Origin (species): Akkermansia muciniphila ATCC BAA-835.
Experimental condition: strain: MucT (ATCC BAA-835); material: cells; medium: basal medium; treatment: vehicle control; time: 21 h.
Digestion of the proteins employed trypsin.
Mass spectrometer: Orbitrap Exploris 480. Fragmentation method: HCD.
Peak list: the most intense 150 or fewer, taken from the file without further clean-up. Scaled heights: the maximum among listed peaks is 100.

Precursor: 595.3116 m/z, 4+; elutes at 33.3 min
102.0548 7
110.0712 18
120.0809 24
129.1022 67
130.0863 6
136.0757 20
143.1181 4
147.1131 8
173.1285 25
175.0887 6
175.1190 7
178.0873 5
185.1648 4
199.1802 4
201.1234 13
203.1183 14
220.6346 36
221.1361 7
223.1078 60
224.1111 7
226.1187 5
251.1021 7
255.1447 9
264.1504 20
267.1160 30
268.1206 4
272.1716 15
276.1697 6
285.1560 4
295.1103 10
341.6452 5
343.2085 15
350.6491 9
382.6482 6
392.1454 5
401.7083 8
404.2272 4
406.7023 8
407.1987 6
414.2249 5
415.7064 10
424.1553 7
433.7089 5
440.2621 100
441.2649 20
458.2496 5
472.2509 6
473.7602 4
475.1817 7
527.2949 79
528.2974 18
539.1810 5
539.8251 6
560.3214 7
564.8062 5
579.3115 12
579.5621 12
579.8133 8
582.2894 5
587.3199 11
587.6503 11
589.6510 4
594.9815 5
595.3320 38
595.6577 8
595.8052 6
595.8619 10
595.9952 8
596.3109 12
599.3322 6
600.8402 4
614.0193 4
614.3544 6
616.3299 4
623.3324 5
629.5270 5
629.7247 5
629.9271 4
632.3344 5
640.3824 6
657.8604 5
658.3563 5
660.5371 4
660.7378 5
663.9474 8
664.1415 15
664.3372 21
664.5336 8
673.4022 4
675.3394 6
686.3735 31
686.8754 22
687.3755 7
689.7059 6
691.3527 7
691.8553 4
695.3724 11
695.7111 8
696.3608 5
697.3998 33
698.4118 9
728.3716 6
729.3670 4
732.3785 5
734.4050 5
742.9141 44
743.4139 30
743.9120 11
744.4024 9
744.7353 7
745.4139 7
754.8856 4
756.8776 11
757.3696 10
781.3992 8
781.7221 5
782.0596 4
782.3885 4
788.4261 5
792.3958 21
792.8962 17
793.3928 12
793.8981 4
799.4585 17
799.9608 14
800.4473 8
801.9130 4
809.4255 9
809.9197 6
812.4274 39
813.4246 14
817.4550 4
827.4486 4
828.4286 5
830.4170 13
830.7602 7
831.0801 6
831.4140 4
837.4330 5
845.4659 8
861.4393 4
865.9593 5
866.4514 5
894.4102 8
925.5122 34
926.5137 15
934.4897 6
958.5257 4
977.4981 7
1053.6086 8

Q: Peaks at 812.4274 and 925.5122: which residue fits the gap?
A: Peak-to-peak difference 113.0848; matches leucine or isoleucine (L/I), residue mass 113.0841.

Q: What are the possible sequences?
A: M(+15.99)FEDNKLLGNFKLDGISPAPR
Confidence: 99%

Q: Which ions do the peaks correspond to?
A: 102.0548 -> Imm-E, 120.0809 -> Imm-F, 173.1285 -> int. IS-CO, 175.1190 -> y1, 201.1234 -> int. IS, 220.6346 -> y4²⁺, 221.1361 -> y4²⁺ iso1, 255.1447 -> y2-NH3, 264.1504 -> y5²⁺, 267.1160 -> a2, 268.1206 -> a2 iso1, 272.1716 -> y2, 276.1697 -> int. FK, 285.1560 -> int. LGN, 295.1103 -> b2, 343.2085 -> y3, 382.6482 -> b6-NH3²⁺, 392.1454 -> int. FED, 424.1553 -> b3, 440.2621 -> y4, 441.2649 -> y4 iso1, 475.1817 -> b4-CH4SO, 527.2949 -> y5, 528.2974 -> y5 iso1, 539.1810 -> b4, 579.3115 -> p-CH4SO⁴⁺, 579.5621 -> p-CH4SO⁴⁺ iso1, 579.8133 -> p-CH4SO⁴⁺ iso2, 600.8402 -> y11²⁺, 614.0193 -> y17³⁺, 614.3544 -> y17³⁺ iso1, 640.3824 -> y6, 657.8604 -> y12²⁺, 658.3563 -> y12²⁺ iso1, 686.3735 -> y13²⁺, 686.8754 -> y13²⁺ iso1, 687.3755 -> y13²⁺ iso2, 695.3724 -> y19³⁺, 695.7111 -> y19³⁺ iso1, 697.3998 -> y7, 734.4050 -> y14-NH3²⁺, 742.9141 -> y14²⁺, 743.4139 -> y14²⁺ iso1, 743.9120 -> y14²⁺ iso2, 744.4024 -> y20³⁺, 744.7353 -> y20³⁺ iso1, 799.4585 -> y15²⁺, 799.9608 -> y15²⁺ iso1, 812.4274 -> y8, 813.4246 -> y8 iso1, 894.4102 -> b7, 925.5122 -> y9, 926.5137 -> y9 iso1, 1053.6086 -> y10

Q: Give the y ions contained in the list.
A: y1, y2, y3, y4, y5, y6, y7, y8, y9, y10, y11, y12, y13, y14, y15, y17, y19 and y20.

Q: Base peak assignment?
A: m/z 440.2621 is due to y4, that is, the last 4 residues (PAPR), charge 1+.

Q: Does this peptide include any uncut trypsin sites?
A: The missed-cleavage count is 2, with no cut after K6 and K12.